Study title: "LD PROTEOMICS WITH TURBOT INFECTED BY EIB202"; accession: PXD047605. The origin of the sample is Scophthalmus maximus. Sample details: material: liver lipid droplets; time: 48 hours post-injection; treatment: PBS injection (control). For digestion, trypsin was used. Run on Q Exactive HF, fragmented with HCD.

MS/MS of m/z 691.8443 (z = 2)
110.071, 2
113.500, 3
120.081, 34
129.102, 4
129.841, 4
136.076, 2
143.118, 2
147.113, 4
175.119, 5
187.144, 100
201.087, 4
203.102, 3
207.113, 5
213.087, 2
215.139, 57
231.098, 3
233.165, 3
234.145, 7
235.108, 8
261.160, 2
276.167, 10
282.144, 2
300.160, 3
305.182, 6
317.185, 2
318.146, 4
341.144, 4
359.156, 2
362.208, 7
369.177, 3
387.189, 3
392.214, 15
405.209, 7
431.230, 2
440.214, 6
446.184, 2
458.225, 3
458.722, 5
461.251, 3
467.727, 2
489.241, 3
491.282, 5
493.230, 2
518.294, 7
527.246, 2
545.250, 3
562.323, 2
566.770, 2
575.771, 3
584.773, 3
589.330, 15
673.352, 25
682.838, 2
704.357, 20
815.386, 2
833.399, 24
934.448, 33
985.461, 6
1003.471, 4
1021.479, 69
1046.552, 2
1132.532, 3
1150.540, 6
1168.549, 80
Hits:
1) TLFSTEDALETR: very strong, 99%
Mods: none; Calculated mass: 1381.6725 Da; Precursor mass error: +1.1 ppm; Intensity explained: 78%; Backbone bonds with an ion: 10 of 11; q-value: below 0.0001; Measured neutral mass: 1381.674 Da; Order taken from the database: T1-L2
Labelled peaks: y1 175.119, y2 276.167, y3 405.209, y4 518.294, y5 589.330, y6 704.357, y7 833.399, y8 934.448, y8++ 467.727, y9 1021.479, y10 1168.549, y10++ 584.773, b2 215.139, b3 362.208, y7-H2O 815.386, y8-H2O++ 458.722, y9-H2O 1003.471, y10-H2O 1150.540, y10-H2O++ 575.771, b4-H2O 431.230, a2 187.144, parent-H2O++ 682.838, internal TE-CO 203.102, internal FS-CO 207.113, internal TE-H2O 213.087, internal TE 231.098, internal LF-CO 233.165, internal FS 235.108, internal LF 261.160, immonium F 120.081